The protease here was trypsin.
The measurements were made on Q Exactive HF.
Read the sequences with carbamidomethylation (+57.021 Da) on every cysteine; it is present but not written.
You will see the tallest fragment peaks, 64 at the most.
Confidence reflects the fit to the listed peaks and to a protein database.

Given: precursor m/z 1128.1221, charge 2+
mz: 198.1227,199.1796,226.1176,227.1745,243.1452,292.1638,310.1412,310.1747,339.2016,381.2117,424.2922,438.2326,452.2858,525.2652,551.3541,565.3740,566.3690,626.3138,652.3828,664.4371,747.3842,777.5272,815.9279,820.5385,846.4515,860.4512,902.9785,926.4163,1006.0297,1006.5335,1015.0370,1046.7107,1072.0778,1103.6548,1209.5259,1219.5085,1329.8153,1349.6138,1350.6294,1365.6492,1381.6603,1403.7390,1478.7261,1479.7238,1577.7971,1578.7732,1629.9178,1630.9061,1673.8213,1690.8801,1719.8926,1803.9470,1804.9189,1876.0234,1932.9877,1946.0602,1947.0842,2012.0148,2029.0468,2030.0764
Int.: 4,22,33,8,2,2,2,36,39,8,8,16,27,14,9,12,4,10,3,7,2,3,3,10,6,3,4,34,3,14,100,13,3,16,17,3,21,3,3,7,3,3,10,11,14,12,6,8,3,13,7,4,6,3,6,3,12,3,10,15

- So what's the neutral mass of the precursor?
  2254.230 Da, found by subtracting 1.00728 from the m/z and multiplying the difference by 2.

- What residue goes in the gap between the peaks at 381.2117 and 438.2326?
  With a residue mass of 57.0215, glycine (G) matches the gap of 57.0209.

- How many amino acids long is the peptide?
  It contains 21 residues.

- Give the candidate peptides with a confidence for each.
  LIPQLIVIRPADGNETSGAYK
How sure: secure

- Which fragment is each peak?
  - 1015.0370: y19(2+)
- 339.2016: internal IPQ
- 310.1747: y2
- 926.4163: y9
- 226.1176: internal PQ
- 452.2858: b4
- 199.1796: a2
- 1329.8153: b12
- 1209.5259: y12
- 438.2326: y4
- 1006.5335: y19-NH3(2+)
- 525.2652: y5
- 1577.7971: y15
- 1690.8801: y16
- 1046.7107: b9
- 565.3740: b5
- 1479.7238: y14 iso1
- 2029.0468: y19
- 1478.7261: y14
- 626.3138: y6
- 551.3541: internal PQLIV
- 381.2117: y3
- 227.1745: b2
- 424.2922: a4
- 1365.6492: y13
- 664.4371: internal PQLIVI
- 1629.9178: b15
- 198.1227: internal PQ-CO
- 1803.9470: y17
- 1946.0602: b19
- 1673.8213: y16-NH3
- 2012.0148: y19-NH3
- 777.5272: b7
- 1006.0297: y19-H2O(2+)
- 292.1638: y2-H2O

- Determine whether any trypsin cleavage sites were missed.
  Zero.

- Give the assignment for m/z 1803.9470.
  Peak m/z 1803.9470 -> y17: the last 17 residues (LIVIRPADGNETSGAYK), charge 1+.